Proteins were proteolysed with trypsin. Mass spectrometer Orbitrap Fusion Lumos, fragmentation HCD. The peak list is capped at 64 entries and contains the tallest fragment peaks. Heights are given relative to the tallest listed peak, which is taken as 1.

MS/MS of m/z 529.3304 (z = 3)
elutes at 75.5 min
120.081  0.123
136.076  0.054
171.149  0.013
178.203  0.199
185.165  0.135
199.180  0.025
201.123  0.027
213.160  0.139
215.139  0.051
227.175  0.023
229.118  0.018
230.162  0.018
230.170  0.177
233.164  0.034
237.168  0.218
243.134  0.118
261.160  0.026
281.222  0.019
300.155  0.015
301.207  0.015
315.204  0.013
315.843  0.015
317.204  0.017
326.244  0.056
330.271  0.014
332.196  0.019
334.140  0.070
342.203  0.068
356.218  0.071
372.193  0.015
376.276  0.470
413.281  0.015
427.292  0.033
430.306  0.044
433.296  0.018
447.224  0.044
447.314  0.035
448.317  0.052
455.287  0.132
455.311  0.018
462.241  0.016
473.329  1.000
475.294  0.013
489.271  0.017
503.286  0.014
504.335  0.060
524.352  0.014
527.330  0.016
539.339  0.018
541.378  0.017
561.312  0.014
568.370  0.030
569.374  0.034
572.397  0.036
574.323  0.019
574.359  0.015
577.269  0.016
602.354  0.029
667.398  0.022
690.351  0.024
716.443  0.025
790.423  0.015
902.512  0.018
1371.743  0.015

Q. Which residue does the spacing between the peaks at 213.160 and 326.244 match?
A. Gap of 113.084 observed, consistent with residue mass 113.084 for leucine or isoleucine (L/I).

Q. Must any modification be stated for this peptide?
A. Yes, it has a TMT 6/10/11-plex tag on K12.

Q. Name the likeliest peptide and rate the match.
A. IVLELFADIVPK(tmt) (prob. 0.99)

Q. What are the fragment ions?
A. 376.276 -> y1 +K(tmt), 473.329 -> y2 +P, 237.168 -> y2 2+, 572.397 -> y3 +V, 213.160 -> b2 +IV, 326.244 -> b3 +L, 455.287 -> b4 +E, 568.370 -> b5 +L, 185.165 -> a2, 427.292 -> a4, 201.123 -> int(DI-CO), 215.139 -> int(LE-CO), 229.118 -> int(DI), 233.164 -> int(LF-CO), 243.134 -> int(LE), 261.160 -> int(LF), 300.155 -> int(ADI), 332.196 -> int(LFA), 334.140 -> int(FAD), 342.203 -> int(VLE), 356.218 -> int(LEL), 447.224 -> int(LFAD), 503.286 -> int(LELF), 120.081 -> F immonium, 230.170 -> cleaved tag

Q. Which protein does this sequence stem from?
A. Peptidyl-prolyl cis-trans isomerase D (Ppid, Q9CR16), residues 32 to 43.

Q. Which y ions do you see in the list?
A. y1, y2 and y3.

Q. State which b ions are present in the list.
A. b2, b3, b4 and b5.

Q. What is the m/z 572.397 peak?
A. The peak at m/z 572.397 belongs to y3, i.e. the last 3 residues (VPK), charge 1+.